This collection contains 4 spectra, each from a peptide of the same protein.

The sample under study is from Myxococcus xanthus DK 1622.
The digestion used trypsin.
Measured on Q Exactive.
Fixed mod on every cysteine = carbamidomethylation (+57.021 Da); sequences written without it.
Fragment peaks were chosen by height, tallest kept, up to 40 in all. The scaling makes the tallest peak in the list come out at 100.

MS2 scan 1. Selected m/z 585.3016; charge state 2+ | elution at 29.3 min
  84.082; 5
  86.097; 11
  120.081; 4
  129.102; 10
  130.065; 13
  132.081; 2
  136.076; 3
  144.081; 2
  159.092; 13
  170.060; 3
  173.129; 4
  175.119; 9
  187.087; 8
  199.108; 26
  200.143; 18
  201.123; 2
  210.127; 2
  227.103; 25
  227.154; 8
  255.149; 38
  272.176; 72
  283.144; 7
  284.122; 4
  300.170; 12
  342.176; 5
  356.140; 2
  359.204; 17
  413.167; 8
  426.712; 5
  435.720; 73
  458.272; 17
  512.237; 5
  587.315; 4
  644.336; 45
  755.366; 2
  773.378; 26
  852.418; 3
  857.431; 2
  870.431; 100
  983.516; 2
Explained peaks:
86.097 → immonium L/I
159.092 → immonium W
175.119 → y1
199.108 → PE-CO internal
227.103 → PE internal
272.176 → a2
284.122 → PEG internal
300.170 → b2
342.176 → y3-NH3
359.204 → y3
413.167 → PEGE internal
426.712 → y8-H2O++
435.720 → y8++
458.272 → y4
512.237 → PEGEV internal
587.315 → y5
644.336 → y6
755.366 → y7-H2O
773.378 → y7
852.418 → y8-H2O
870.431 → y8
983.516 → y9
Possible identities: {"WLPEGEVPSR": "high"}

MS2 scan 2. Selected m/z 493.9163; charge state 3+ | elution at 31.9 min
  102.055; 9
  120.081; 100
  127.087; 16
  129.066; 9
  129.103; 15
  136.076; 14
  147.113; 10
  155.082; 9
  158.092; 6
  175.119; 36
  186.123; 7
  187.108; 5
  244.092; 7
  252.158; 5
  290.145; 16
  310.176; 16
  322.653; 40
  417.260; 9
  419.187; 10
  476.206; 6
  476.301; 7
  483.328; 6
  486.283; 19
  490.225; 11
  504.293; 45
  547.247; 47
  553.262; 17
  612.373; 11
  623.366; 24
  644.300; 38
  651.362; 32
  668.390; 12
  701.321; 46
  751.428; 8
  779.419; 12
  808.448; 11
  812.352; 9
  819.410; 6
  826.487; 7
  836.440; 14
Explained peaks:
102.055 → immonium E
120.081 → immonium F
127.087 → b2-NH3++
129.066 → GA internal
155.082 → GP internal
158.092 → y1-NH3
175.119 → y1
290.145 → y2
322.653 → y6++
417.260 → b3
419.187 → y3
476.301 → a4
486.283 → b4-H2O
490.225 → y4
504.293 → b4
547.247 → y5
623.366 → a5
644.300 → y6
651.362 → b5
701.321 → y7
751.428 → a6
779.419 → b6
808.448 → a7
812.352 → y8-NH3
819.410 → b7-NH3
836.440 → b7
Possible identities: {"RLFSFQGPGAEDR": "high"}

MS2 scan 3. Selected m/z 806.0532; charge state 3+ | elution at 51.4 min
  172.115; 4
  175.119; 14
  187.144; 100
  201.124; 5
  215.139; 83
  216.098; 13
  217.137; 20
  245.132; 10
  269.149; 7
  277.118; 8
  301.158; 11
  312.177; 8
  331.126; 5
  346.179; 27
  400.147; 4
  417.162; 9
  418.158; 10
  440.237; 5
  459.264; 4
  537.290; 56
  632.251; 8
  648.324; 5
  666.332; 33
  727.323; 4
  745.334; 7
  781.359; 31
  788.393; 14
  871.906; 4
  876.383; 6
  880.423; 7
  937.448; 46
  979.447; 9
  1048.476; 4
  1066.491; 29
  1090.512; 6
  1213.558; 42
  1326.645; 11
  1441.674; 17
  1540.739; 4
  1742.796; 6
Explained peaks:
175.119 → y1
187.144 → a2
201.124 → LS internal
215.139 → b2
216.098 → SQ internal
217.137 → LM-CO internal
245.132 → LM internal
269.149 → y5++
277.118 → FE internal
312.177 → y2
331.126 → QSD internal
346.179 → b3
417.162 → SDVD internal
418.158 → SQSD internal
440.237 → y4
459.264 → b4
537.290 → y5
648.324 → y6-H2O
666.332 → y6
781.359 → y7
871.906 → y16++
880.423 → y8
937.448 → y9
979.447 → y18++
1048.476 → y10-H2O
1066.491 → y10
1090.512 → b10
1213.558 → y11
1326.645 → y12
1441.674 → y13
1540.739 → y14
1742.796 → y16
Possible identities: {"TLMLSQSDVDIFEGVDEPGAHR": "high"}

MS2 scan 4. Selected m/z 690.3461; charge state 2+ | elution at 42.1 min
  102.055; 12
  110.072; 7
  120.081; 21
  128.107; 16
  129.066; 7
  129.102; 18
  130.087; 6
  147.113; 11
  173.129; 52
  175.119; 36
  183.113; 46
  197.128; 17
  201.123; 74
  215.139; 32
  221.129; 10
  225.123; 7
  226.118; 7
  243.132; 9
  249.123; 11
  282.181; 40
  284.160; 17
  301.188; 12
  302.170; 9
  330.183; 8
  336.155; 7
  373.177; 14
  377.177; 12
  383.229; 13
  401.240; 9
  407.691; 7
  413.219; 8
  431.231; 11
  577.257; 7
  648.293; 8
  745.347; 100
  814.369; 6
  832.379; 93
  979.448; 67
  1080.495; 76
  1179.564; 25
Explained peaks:
102.055 → immonium E
120.081 → immonium F
173.129 → a2
175.119 → y1
183.113 → b2-H2O
201.123 → b2
221.129 → TF-CO internal
249.123 → TF internal
282.181 → b3-H2O
284.160 → TVT-H2O internal
302.170 → TVT internal
336.155 → TFS internal
373.177 → y7++
377.177 → y3
383.229 → b4-H2O
401.240 → b4
407.691 → y8-H2O++
577.257 → y5
648.293 → y6
745.347 → y7
814.369 → y8-H2O
832.379 → y8
979.448 → y9
1080.495 → y10
1179.564 → y11
Possible identities: {"VTVTFSPAAESDR": "high"}

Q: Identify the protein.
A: Lipoprotein (MXAN_1063, Q1DDE9).

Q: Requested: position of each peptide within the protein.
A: TLMLSQSDVDIFEGVDEPGAHR (53-74), VTVTFSPAAESDR (75-87), RLFSFQGPGAEDR (164-176), WLPEGEVPSR (187-196).

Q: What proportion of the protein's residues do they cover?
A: 58 of 270 amino acid residues (21%).